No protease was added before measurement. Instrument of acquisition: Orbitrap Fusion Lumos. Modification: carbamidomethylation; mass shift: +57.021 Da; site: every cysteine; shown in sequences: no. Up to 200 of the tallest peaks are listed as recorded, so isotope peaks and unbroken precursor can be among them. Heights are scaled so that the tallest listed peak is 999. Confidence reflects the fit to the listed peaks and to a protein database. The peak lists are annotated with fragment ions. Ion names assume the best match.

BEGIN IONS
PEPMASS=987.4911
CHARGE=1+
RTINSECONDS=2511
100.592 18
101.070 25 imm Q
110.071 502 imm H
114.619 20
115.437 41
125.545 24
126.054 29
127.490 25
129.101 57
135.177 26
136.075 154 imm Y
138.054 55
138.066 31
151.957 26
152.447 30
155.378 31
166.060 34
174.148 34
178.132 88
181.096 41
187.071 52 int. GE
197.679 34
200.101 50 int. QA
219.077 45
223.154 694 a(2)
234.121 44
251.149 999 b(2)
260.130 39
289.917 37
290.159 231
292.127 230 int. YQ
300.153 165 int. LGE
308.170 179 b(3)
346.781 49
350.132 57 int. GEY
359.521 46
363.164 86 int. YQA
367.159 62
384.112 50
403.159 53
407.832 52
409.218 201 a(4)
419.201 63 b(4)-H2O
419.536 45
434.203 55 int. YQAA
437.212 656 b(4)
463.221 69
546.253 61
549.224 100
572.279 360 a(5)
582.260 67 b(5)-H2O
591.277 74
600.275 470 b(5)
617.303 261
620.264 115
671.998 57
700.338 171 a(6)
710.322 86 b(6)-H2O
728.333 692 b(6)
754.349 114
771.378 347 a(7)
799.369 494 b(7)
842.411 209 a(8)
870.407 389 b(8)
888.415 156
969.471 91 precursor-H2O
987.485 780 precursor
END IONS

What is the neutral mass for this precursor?
With 1.00728 as the proton mass, (m/z − 1.00728) × 1 = 986.484 Da.

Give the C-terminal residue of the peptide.
Valine (V)

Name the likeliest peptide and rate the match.
HLGEYQAAV 99%